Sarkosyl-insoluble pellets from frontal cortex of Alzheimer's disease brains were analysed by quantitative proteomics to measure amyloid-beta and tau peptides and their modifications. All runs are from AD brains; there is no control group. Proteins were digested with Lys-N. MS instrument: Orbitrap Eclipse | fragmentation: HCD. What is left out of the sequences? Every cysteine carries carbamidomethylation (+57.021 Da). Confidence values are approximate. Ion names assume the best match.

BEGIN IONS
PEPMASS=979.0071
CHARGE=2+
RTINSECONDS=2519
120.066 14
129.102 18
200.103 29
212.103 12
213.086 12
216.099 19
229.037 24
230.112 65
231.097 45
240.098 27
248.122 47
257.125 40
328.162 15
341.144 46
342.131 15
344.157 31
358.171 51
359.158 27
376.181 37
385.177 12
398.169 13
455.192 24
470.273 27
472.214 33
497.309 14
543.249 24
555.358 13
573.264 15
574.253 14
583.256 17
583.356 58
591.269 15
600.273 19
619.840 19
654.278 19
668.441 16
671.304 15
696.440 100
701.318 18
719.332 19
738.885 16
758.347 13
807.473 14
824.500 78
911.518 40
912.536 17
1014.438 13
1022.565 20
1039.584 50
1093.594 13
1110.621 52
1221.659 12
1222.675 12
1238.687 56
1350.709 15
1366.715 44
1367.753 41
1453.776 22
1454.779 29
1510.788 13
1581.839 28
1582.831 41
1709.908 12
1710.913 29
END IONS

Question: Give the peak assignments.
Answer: y1 +T at 120.066, y2 +Q at 248.122, y3 +Q at 376.181, y6 +SGA at 591.269, y7 +Q at 719.332, b5 at 470.273, b6 +L at 583.356, b7 +L at 696.440, b8 +Q at 824.500, b9 +S at 911.518, b10 +Q at 1039.584, b11 +A at 1110.621, b12 +Q at 1238.687, b12^2+ at 619.840, b14 +QS at 1453.776, b15 +G at 1510.788, b16 +A at 1581.839, b17 +Q at 1709.908, y2-H2O at 230.112, y2-NH3 at 231.097, y3-H2O at 358.171, y3-NH3 at 359.158, y6-H2O at 573.264, y6-NH3 at 574.253, y7-H2O at 701.318, b8-NH3 at 807.473, b10-NH3 at 1022.565, b11-NH3 at 1093.594, b12-NH3 at 1221.659, a6 at 555.358, a7 at 668.441, AQ internal at 200.103, QS internal at 216.099, QQ internal at 257.125, QAQ internal at 328.162, QSQ internal at 344.157, b14 M+1 at 1454.779, b16 M+1 at 1582.831

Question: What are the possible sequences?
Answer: KAAAQLLQSQAQQSGAQQT [0.99]

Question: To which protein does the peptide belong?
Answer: Septin-11 (SEPTIN11, Q9NVA2), residues 399 to 417.